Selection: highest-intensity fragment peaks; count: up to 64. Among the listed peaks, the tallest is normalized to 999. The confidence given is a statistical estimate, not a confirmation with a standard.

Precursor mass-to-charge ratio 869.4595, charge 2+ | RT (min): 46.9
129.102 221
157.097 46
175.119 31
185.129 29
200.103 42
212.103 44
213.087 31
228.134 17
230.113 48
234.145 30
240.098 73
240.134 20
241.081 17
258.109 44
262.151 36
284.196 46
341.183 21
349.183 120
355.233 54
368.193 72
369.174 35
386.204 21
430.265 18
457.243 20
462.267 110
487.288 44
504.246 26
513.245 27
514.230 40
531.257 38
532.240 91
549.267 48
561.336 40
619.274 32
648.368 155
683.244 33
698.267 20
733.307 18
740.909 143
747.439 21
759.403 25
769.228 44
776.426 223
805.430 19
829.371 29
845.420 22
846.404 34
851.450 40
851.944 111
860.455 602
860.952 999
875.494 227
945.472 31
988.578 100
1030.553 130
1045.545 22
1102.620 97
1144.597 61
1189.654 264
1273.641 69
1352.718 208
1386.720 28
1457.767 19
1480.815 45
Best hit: QEKYSNLVQSVLSSR
ID confidence: high, 99%
PTMs: none
Theoretical neutral mass: 1736.9057 Da
Precursor mass error: -0.7 ppm
Intensity explained: 74%
Cleavages seen: 14 of 14
Precursor neutral mass: 1736.904 Da
Ion assignments:
175.119: y1
262.151: y2
349.183: y3
462.267: y4
561.336: y5
648.368: y6
776.426: y7
875.494: y8
988.578: y9
1102.620: y10
1189.654: y11
1352.718: y12
1480.815: y13
740.909: y13^2
805.430: y14^2
258.109: b2
386.204: b3
549.267: b4
759.403: y7-NH3
240.098: b2-H2O
241.081: b2-NH3
368.193: b3-H2O
369.174: b3-NH3
531.257: b4-H2O
532.240: b4-NH3
619.274: b5-NH3
845.420: b7-H2O
846.404: b7-NH3
945.472: b8-NH3
230.113: a2
860.455: parent-H2O^2
860.952: parent-NH3^2
228.134: internal NL

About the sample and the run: Species sampled: Homo sapiens. Fragmentation | HCD.